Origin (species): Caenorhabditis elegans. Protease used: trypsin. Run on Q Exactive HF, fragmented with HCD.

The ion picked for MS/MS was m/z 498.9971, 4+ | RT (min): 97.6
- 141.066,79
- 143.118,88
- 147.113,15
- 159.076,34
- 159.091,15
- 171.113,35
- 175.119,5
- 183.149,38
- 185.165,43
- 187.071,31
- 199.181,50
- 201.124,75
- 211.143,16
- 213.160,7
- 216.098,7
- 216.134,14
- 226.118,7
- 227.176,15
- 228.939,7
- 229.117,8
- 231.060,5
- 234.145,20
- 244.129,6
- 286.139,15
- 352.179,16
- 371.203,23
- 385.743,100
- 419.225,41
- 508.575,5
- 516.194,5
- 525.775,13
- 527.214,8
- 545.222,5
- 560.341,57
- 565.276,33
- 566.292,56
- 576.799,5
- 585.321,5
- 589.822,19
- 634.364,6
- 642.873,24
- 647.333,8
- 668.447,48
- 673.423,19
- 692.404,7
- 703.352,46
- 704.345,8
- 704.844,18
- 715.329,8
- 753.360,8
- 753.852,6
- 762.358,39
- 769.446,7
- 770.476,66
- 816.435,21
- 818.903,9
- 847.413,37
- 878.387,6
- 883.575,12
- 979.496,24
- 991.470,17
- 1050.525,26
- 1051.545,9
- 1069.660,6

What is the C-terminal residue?
It is lysine (K).

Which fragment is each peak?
{"147.113": "y1", "234.145": "y2", "419.225": "y4", "566.292": "y5", "703.352": "y6", "352.179": "y6 2+", "816.435": "y7", "979.496": "y8", "1050.525": "y9", "525.775": "y9 2+", "589.822": "y10 2+", "647.333": "y11 2+", "704.844": "y12 2+", "762.358": "y13 2+", "508.575": "y13 3+", "818.903": "y14 2+", "847.413": "y15 2+", "565.276": "y15 3+", "187.071": "b2", "216.134": "y2-H2O", "753.360": "y13-H2O 2+", "753.852": "y13-NH3 2+", "159.076": "a2", "286.139": "internal DIG"}

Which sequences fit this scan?
ADIGLDDDKAYLHFGQSK 99%

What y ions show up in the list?
y1, y2, y4, y5, y6, y7, y8, y9, y10, y11, y12, y13, y14 and y15.

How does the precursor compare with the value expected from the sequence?
m/z calculated: 498.9970. Resulting error: +0.2 ppm.

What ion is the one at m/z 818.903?
The m/z 818.903 peak is y14 2+, meaning the last 14 residues (LDDDKAYLHFGQSK), charge 2+.